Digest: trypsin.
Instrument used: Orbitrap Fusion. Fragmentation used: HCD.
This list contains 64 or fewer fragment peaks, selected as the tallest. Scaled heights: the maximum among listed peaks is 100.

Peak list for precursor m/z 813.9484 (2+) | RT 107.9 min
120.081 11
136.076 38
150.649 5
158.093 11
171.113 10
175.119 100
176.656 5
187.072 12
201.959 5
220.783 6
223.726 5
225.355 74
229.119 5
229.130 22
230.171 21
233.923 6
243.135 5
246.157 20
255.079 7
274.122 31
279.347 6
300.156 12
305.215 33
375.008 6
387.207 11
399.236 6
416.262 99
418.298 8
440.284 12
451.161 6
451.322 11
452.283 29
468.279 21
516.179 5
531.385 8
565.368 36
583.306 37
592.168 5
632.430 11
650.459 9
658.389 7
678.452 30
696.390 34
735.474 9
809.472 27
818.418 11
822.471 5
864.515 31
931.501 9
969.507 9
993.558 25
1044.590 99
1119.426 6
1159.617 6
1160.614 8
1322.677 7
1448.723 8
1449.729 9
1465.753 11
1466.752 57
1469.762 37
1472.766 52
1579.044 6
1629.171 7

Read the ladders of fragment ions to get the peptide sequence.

Neutral mass 1625.882 Da (precursor m/z 813.9484, 2+).

y ladder from the C-terminus, baseline water + proton = 19.018:
y1 175.119: +156.101 = R
y2 246.157: +71.038 = A
y4 416.262: +170.105 = perhaps A + V, or G + L/I (order unknown)
y6 658.389: +242.127 = perhaps E + L/I (order unknown)
y7 818.418: +160.029 = C(+57.02)
y8 931.501: +113.083 = L/I
y9 1044.590: +113.089 = L/I
y10 1159.617: +115.027 = D
From the final y ion to the whole peptide (MH+): 467.27 = Y with the terminal +304.21

From the N-terminus, the b series, with one proton (1.007) as its origin:
b1 468.279: +467.272 = Y with the terminal +304.21
b2 583.306: +115.027 = D
b3 696.390: +113.084 = L/I
b4 809.472: +113.082 = L/I
b5 969.507: +160.035 = C(+57.02)

Combined: [TMTpro]-YDLLC[Carbamidomethyl](242.127 Da)(170.105 Da)AR. These steps give only the mass of each gap. L = Leu or Ile.

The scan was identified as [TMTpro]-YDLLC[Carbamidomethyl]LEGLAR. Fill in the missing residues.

242.127 = LE (calculated 242.127)
170.105 = GL (calculated 170.106)
The peptide's calculated mass is 1625.877 Da.

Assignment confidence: high, 99%
Peak labels: y1 at 175.119 | y2 at 246.157 | y4 at 416.262 | y6 at 658.389 | y7 at 818.418 | y8 at 931.501 | y9 at 1044.590 | y10 at 1159.617 | b1 at 468.279 | b2 at 583.306 | b3 at 696.390 | b4 at 809.472 | b5 at 969.507 | y1-NH3 at 158.093 | y2-NH3 at 229.130 | y4-NH3 at 399.236 | a1 at 440.284 | GL internal at 171.113 | EG internal at 187.072 | DL internal at 229.119 | LE internal at 243.135 | LC[Carbamidomethyl] internal at 274.122 | LEG internal at 300.156 | LLC[Carbamidomethyl] internal at 387.207 | imm Y at 136.076 | tag ion at 305.215 | y10 iso1 at 1160.614